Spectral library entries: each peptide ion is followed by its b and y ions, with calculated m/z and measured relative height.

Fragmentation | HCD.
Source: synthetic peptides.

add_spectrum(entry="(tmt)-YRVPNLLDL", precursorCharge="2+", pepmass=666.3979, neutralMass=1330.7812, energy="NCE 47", data={132.102: (123, "y1+"), 247.129: (136, "y2+"), 373.232: (99, "b4++"), 393.234: (222, "b1+"), 430.253: (1000, "b5++"), 473.297: (25, "y4+"), 486.795: (148, "b6++"), 543.337: (49, "b7++"), 549.335: (222, "b2+"), 600.851: (99, "b8++"), 648.403: (49, "b3+"), 684.393: (25, "y6+"), 745.456: (25, "b4+"), 859.499: (370, "b5+"), 972.583: (62, "b6+")})

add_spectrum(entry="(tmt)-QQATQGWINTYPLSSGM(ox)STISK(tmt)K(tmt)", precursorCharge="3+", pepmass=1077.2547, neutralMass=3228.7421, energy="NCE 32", data={358.229: (310, "b1+"), 367.270: (71, "y2++"), 376.276: (405, "y1+"), 410.786: (143, "y3++"), 467.328: (71, "y4++"), 486.287: (238, "b2+"), 517.852: (71, "y5++"), 557.324: (286, "b3+"), 561.368: (95, "y6++"), 658.372: (310, "b4+"), 663.397: (119, "y8++"), 706.913: (143, "y9++"), 733.534: (119, "y2+"), 750.429: (143, "y10++"), 786.431: (476, "b5+"), 820.566: (381, "y3+"), 843.452: (619, "b6+"), 855.497: (1000, "y12++"), 933.650: (167, "y4+"), 937.029: (167, "y13++"), 1029.531: (786, "b7+"), 1034.697: (71, "y5+"), 1044.574: (428, "y15++"), 1101.116: (143, "y16++"), 1121.729: (143, "y6+"), 1142.616: (571, "b8+"), 1256.658: (190, "b9+"), 1325.786: (71, "y8+"), 1357.706: (238, "b10+"), 1412.818: (95, "y9+"), 1436.768: (71, "y22++"), 1499.850: (95, "y10+"), 1520.770: (238, "b11+"), 1709.987: (238, "y12+")})

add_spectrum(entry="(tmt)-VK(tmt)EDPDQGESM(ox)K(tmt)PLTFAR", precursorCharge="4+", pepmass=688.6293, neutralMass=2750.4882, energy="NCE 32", data={175.119: (30, "y1+"), 408.273: (20, "b3++"), 465.787: (1000, "b4++"), 571.827: (110, "b6++"), 635.856: (20, "b7++"), 648.371: (20, "y9++"), 664.367: (10, "b8++"), 683.369: (30, "b12+++"), 704.409: (20, "y6+"), 728.888: (20, "b9++"), 787.098: (10, "b15+++"), 805.432: (50, "y12++"), 859.799: (10, "b17+++"), 911.472: (200, "y14++")})

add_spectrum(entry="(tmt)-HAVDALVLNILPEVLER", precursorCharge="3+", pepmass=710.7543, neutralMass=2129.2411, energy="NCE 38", data={175.119: (150, "y1+"), 269.171: (10, "b3++"), 304.162: (30, "y2+"), 326.684: (370, "b4++"), 362.203: (1000, "b5++"), 367.229: (60, "b1+"), 371.708: (80, "y6++"), 417.246: (30, "y3+"), 418.745: (630, "b6++"), 438.266: (70, "b2+"), 468.279: (330, "b7++"), 516.314: (130, "y4+"), 524.821: (60, "b8++"), 537.335: (70, "b3+"), 581.843: (30, "b9++"), 638.385: (80, "b10++"), 645.357: (60, "y5+"), 652.362: (170, "b4+"), 723.399: (580, "b5+"), 742.409: (850, "y6+"), 836.483: (600, "b6+"), 855.493: (450, "y7+"), 857.509: (40, "b14++"), 935.551: (270, "b7+"), 968.578: (110, "y8+"), 978.572: (20, "b16++"), 1048.635: (40, "b8+"), 1082.620: (220, "y9+"), 1162.678: (40, "b9+"), 1195.704: (100, "y10+"), 1294.773: (20, "y11+")})

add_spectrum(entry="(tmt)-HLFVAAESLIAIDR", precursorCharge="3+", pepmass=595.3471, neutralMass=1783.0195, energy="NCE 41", data={175.119: (1000, "y1+"), 240.660: (50, "b2++"), 290.146: (80, "y2+"), 314.194: (350, "b3++"), 363.729: (350, "b4++"), 367.229: (450, "b1+"), 399.247: (240, "b5++"), 403.230: (100, "y3+"), 434.766: (40, "b6++"), 474.267: (340, "y4+"), 480.313: (630, "b2+"), 587.351: (370, "y5+"), 627.382: (620, "b3+"), 700.435: (130, "y6+"), 726.450: (230, "b4+"), 787.467: (230, "y7+"), 797.487: (160, "b5+"), 868.524: (70, "b6+"), 916.510: (100, "y8+"), 987.547: (80, "y9+"), 1058.584: (80, "y10+")})

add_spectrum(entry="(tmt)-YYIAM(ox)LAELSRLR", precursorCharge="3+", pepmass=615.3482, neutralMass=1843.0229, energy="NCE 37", data={175.119: (810, "y1+"), 222.656: (60, "y3++"), 266.172: (50, "y4++"), 288.203: (170, "y2+"), 322.714: (540, "y5++"), 387.235: (90, "y6++"), 393.234: (300, "b1+"), 422.754: (190, "y7++"), 444.304: (40, "y3+"), 479.296: (210, "y8++"), 531.336: (200, "y4+"), 552.813: (20, "y9++"), 556.297: (590, "b2+"), 644.420: (190, "y5+"), 644.874: (40, "y11++"), 669.381: (720, "b3+"), 726.406: (50, "y12++"), 740.418: (1000, "b4+"), 773.463: (220, "y6+"), 778.921: (120, "b11++"), 835.463: (70, "b12++"), 887.453: (250, "b5+"), 957.584: (80, "y8+"), 1000.538: (40, "b6+")})

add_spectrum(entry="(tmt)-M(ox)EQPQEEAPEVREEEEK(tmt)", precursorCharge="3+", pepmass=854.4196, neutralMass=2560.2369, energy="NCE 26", data={376.276: (200, "y1+"), 505.318: (200, "y2+"), 506.248: (200, "b2+"), 574.311: (800, "y7++"), 634.307: (300, "b3+"), 687.359: (200, "y9++"), 722.878: (1000, "y10++"), 787.399: (300, "y11++"), 835.406: (100, "b12++"), 964.476: (700, "y14++"), 988.461: (100, "b6+"), 1028.505: (200, "y15++"), 1028.970: (300, "b15++"), 1093.026: (200, "y16++"), 1117.503: (300, "b7+")})

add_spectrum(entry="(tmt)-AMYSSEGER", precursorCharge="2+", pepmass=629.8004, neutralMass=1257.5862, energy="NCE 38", data={175.119: (1000, "y1+"), 301.207: (400, "b1+"), 304.162: (30, "y2+"), 361.183: (550, "y3+"), 432.248: (310, "b2+"), 577.258: (60, "y5+"), 595.311: (250, "b3+"), 664.290: (160, "y6+"), 682.343: (220, "b4+"), 769.375: (190, "b5+"), 827.353: (160, "y7+"), 898.418: (280, "b6+"), 955.439: (160, "b7+"), 958.393: (220, "y8+"), 1084.482: (160, "b8+")})

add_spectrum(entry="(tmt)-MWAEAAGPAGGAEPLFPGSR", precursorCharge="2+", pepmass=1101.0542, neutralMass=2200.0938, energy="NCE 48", data={175.119: (190, "y1+"), 262.151: (40, "y2+"), 319.172: (20, "y3+"), 361.211: (1000, "b1+"), 416.225: (310, "y4+"), 547.290: (450, "b2+"), 563.294: (70, "y5+"), 618.327: (320, "b3+"), 676.378: (20, "y6+"), 747.370: (440, "b4+"), 773.430: (240, "y7+"), 818.407: (180, "b5+"), 889.444: (90, "b6+"), 946.465: (120, "b7+"), 1087.553: (20, "y11+"), 1255.643: (10, "y13+"), 1312.664: (10, "y14+")})

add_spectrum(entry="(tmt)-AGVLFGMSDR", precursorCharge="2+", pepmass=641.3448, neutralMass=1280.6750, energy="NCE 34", data={175.119: (1000, "y1+"), 301.207: (200, "b1+"), 358.229: (160, "b2+"), 457.297: (420, "b3+"), 565.240: (60, "y5+"), 570.381: (490, "b4+"), 712.308: (130, "y6+"), 717.450: (240, "b5+"), 774.471: (410, "b6+"), 825.392: (200, "y7+"), 905.512: (150, "b7+"), 924.461: (100, "y8+"), 981.482: (290, "y9+"), 992.544: (90, "b8+"), 1107.571: (600, "b9+")})

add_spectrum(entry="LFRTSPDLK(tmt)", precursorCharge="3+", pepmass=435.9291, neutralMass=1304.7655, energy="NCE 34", data={245.184: (20, "y2++"), 303.174: (20, "b5++"), 351.223: (80, "y4++"), 376.276: (1000, "y1+"), 409.214: (30, "b7++"), 417.261: (40, "b3+"), 489.360: (440, "y2+"), 518.309: (30, "b4+"), 523.314: (90, "y7++"), 596.848: (270, "y8++"), 604.387: (210, "y3+"), 605.341: (250, "b5+"), 701.440: (30, "y4+"), 817.420: (370, "b7+")})